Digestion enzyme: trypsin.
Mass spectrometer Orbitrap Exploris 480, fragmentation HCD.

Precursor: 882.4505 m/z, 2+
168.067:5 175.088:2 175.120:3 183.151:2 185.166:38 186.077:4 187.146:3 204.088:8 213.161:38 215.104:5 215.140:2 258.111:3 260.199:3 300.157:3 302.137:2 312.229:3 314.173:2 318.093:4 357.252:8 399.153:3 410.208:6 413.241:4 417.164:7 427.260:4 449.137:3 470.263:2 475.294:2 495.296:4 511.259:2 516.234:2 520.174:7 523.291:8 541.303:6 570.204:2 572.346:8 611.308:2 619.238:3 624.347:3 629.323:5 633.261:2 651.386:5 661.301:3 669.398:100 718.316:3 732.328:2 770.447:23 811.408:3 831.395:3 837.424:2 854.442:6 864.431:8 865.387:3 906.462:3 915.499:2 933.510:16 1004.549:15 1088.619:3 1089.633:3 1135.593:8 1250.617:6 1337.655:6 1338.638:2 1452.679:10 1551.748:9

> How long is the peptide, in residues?
A total of 16 residues.

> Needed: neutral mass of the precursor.
That works out to 1762.886 Da: (m/z − 1.00728) × 2.

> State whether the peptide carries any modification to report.
Negative.

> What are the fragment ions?
260.199 [y2 +IK], 475.294 [y4 +SQ], 572.346 [y5 +P], 669.398 [y6 +P], 770.447 [y7 +T], 933.510 [y8 +Y], 1004.549 [y9 +A], 1135.593 [y10 +M], 1250.617 [y11 +D], 1337.655 [y12 +S], 1452.679 [y13 +D], 1551.748 [y14 +V], 213.161 [b2 +IV], 312.229 [b3 +V], 427.260 [b4 +D], 629.323 [b6 +SD], 831.395 [b8 +MA], 651.386 [y6-H2O], 915.499 [y8-H2O], 611.308 [b6-H2O], 185.166 [a2], 215.104 [internal-VD], 302.137 [internal-VDS], 314.173 [internal-VVD], 318.093 [internal-DSD], 410.208 [internal-PPSQ], 417.164 [internal-VDSD], 449.137 [internal-DSDM], 523.291 [internal-PPSQI]

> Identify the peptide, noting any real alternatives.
{"IVVDSDMAYTPPSQIK": "99%"}

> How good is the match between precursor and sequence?
Using the theoretical m/z of 882.4478, one obtains an error of +3.0 ppm.

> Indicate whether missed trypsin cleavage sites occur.
Count: 0.

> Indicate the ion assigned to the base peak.
The signal at m/z 669.398 corresponds to y6, namely the last 6 residues (PPSQIK), charge 1+.